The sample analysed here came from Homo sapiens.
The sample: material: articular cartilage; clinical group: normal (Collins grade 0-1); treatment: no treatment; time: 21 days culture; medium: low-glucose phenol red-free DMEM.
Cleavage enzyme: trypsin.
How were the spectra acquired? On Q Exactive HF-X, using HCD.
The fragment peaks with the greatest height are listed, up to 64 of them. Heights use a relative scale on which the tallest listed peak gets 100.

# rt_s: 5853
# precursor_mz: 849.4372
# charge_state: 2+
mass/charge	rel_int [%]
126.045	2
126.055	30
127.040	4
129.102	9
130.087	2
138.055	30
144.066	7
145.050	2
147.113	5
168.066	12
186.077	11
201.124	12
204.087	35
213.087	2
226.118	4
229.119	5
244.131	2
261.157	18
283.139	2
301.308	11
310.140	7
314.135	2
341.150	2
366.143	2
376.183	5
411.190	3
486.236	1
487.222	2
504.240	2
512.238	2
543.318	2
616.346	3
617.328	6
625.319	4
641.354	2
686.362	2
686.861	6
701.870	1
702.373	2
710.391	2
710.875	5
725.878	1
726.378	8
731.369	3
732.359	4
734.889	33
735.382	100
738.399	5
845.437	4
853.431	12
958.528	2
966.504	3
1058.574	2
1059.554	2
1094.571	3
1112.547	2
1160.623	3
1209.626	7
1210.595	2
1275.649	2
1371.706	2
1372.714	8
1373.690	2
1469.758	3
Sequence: DLPPDTTLLDLQN[Deamidated]NK
Reliability: very likely, 95%
Alternative assignments: none
Modified residues: deamidation on N13 | Molecular formula: C73H120N18O28 | Calculated monoisotopic mass: 1696.8519 Da | Precursor mass error: +4.7 ppm | Explained intensity: 52% | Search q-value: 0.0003 | Organism: Homo sapiens | Residues whose order the peaks leave open: D1-L2
Annotated peaks: y1 +K (147.113); y2 +N (261.157); y3 +N[Deamidated] (376.183); y4 +Q (504.240); y5 +L (617.328); y6 +D (732.359); y7 +L (845.437); y8 +L (958.528); y9 +T (1059.554); y10 +T (1160.623); y11 +D (1275.649); y12 +P (1372.714); y12 2+ (686.861); y13 +P (1469.758); y13 2+ (735.382); b2 +DL (229.119); b8 (853.431); b9 +L (966.504); y1-H2O (129.102); y1-NH3 (130.087); y2-NH3 (244.131); y4-H2O (486.236); y4-NH3 (487.222); y13-H2O 2+ (726.378); a2 (201.124); PD internal (213.087); PPD internal (310.140); PDT internal (314.135); PPDT internal (411.190); PPDTT internal (512.238); PPDTTL internal (625.319); PDTTLL internal (641.354)